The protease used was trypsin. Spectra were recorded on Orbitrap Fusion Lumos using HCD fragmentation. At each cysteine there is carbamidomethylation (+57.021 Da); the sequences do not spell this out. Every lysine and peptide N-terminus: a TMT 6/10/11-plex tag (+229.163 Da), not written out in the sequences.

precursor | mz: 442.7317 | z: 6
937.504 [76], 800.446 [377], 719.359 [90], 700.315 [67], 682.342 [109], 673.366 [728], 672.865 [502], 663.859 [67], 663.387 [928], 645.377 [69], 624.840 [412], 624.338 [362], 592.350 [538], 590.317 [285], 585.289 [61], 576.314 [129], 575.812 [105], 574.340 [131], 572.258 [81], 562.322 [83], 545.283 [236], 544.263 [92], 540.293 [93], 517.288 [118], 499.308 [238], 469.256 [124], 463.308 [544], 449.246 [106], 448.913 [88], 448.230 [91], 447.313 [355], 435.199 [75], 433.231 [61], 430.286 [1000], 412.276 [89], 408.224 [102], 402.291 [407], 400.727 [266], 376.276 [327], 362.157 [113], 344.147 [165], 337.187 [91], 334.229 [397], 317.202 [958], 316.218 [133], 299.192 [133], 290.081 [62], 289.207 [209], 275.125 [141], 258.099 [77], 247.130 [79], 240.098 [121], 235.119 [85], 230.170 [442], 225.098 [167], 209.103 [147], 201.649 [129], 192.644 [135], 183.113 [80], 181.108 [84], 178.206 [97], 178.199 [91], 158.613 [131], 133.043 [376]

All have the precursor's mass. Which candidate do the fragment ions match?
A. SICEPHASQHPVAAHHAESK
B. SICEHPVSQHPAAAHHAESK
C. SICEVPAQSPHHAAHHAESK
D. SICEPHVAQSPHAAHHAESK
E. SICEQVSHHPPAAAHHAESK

The answer is E. The counts of b and y ions that match are 13 for A, 15 for B, 13 for C, 13 for D and 17 for E.

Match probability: 99%
What each peak is: 430.286 is b2, 317.202 is b1, 663.387 is y4, 673.366 is y11++ isotope, 463.308 is y2, 592.350 is y3, 672.865 is y11++, 230.170 is intact tag, 624.840 is y10++ isotope, 402.291 is a2, 800.446 is y5, 133.043 is imm(C(cam)), 624.338 is y10++, 376.276 is y1, 590.317 is b3, 400.727 is y5++, 545.283 is internal PPAAAH, 289.207 is a1, 225.098 is internal SH, 344.147 is internal SHH-H2O, 209.103 is internal AH, 275.125 is internal HH, 574.340 is y3-H2O, 576.314 is y9++ isotope, 469.256 is y6++, 362.157 is internal SHH, 449.246 is y11+++ isotope, 575.812 is y9++, 408.224 is internal PPAAA, 540.293 is y8++, 448.230 is internal PAAAH, 337.187 is internal PPAA, 719.359 is b4, 412.276 is b2-H2O, 448.913 is y11+++, 235.119 is internal HP, 181.108 is internal AH-CO, 562.322 is a3, 247.130 is internal HH-CO, 937.504 is y6, 645.377 is y4-H2O, 663.859 is y11-H2O++, 290.081 is internal CE, 585.289 is internal PAAAHH